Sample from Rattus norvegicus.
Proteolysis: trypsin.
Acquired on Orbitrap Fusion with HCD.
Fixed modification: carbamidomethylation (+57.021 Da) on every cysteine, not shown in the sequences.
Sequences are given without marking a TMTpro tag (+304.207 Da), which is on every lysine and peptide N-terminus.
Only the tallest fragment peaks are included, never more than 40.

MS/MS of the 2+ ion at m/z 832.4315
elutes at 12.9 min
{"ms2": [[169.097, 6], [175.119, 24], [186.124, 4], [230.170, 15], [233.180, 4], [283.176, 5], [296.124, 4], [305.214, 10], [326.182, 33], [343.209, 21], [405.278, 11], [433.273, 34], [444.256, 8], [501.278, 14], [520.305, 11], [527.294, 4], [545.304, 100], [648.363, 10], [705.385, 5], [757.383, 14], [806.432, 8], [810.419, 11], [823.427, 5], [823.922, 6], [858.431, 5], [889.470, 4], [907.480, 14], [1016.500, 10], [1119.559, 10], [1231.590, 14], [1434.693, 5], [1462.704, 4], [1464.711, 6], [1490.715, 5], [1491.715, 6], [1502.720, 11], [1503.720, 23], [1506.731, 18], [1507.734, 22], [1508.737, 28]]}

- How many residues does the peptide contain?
  Number of residues: 13.

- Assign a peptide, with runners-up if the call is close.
  QSQGTTPDTTPAR
Confidence: 0.99

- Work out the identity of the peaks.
  * 169.10 = internal PA
* 175.12 = y1
* 305.21 = cleaved tag
* 326.18 = y3-NH3
* 343.21 = y3
* 405.28 = a1
* 433.27 = b1
* 444.26 = y4
* 520.31 = b2
* 527.29 = y5-H2O
* 545.30 = y5
* 648.36 = b3
* 705.39 = b4
* 757.38 = y7
* 806.43 = b5
* 823.43 = p-H2O 2+
* 823.92 = p-NH3 2+
* 858.43 = y8
* 889.47 = b6-H2O
* 907.48 = b6
* 1016.50 = y10
* 1119.56 = b8
* 1231.59 = y12

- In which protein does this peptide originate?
  Ankyrin 2 (Ank2, F1M5N3), residues 3033 to 3045; the same sequence is also encoded elsewhere (other genes: 1).

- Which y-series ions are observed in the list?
  y1, y3, y4, y5, y7, y8, y10 and y12.

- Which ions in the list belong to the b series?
  b1, b2, b3, b4, b5, b6 and b8.

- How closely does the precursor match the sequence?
  Calc. m/z 832.4322, error -0.8 ppm.